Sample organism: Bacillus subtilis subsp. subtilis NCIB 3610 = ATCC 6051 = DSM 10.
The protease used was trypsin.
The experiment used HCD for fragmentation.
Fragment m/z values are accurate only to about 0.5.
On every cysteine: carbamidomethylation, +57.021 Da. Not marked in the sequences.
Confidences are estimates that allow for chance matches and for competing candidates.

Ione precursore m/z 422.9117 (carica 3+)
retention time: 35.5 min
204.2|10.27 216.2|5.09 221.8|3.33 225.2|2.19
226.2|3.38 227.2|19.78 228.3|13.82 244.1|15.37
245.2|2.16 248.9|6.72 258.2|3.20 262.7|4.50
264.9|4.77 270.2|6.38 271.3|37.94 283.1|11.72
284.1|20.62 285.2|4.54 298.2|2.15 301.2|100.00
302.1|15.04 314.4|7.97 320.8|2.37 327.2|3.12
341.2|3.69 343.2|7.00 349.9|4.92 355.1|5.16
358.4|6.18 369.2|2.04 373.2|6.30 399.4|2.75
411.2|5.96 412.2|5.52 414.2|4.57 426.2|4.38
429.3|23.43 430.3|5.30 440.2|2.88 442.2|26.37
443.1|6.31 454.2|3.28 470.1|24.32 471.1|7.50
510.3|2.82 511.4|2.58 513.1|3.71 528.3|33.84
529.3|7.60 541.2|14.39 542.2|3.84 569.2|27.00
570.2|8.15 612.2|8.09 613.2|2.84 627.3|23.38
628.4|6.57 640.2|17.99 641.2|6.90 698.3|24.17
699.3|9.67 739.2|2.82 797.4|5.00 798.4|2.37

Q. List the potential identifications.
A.
- PEGWVAVVKPGK (secure)

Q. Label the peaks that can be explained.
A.
m/z 301.2: y3
m/z 429.3: y4
m/z 528.3: y5
m/z 627.3: y6
m/z 698.3: y7
m/z 797.4: y8
m/z 284.1: b3
m/z 470.1: b4
m/z 569.2: b5
m/z 640.2: b6
m/z 739.2: b7
m/z 283.1: y3-H2O
m/z 510.3: y5-H2O
m/z 442.2: a4
m/z 541.2: a5
m/z 430.3: y4 iso1
m/z 471.1: b4 iso1
m/z 529.3: y5 iso1
m/z 570.2: b5 iso1
m/z 628.4: y6 iso1
m/z 641.2: b6 iso1
m/z 699.3: y7 iso1
m/z 798.4: y8 iso1